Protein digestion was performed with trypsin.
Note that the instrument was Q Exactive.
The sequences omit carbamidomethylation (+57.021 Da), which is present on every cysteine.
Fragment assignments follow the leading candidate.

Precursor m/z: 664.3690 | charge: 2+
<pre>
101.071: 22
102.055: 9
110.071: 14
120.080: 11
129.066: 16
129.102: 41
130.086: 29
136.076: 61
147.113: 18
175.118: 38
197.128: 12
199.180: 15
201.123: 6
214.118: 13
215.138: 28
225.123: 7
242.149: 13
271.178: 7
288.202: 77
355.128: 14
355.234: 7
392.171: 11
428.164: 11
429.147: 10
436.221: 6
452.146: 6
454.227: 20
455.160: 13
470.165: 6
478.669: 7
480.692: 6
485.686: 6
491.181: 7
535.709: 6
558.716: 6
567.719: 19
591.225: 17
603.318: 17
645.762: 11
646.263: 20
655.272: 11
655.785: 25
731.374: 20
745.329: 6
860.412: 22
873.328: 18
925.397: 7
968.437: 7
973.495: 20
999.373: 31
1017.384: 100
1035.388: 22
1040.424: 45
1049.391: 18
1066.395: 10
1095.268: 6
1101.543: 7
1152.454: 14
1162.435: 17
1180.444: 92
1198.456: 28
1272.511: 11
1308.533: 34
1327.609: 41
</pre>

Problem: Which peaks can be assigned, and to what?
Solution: y1 (175.118); y2 (288.202); y6 (603.318); y7 (731.374); y8 (860.412); y9 (973.495); y10 (1101.543); b3 (355.234); y2-NH3 (271.178); a2 (199.180); immonium Q (101.071); immonium E (102.055)

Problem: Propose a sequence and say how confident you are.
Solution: {"ILQLEQSGGNIR": 0.99}

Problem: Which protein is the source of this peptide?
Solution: Sigma-54 factor interaction domain-containing protein (HMPREF9195_00138, A0AA87NPF7, Treponema medium), residues 311 to 322.

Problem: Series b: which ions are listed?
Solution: b3.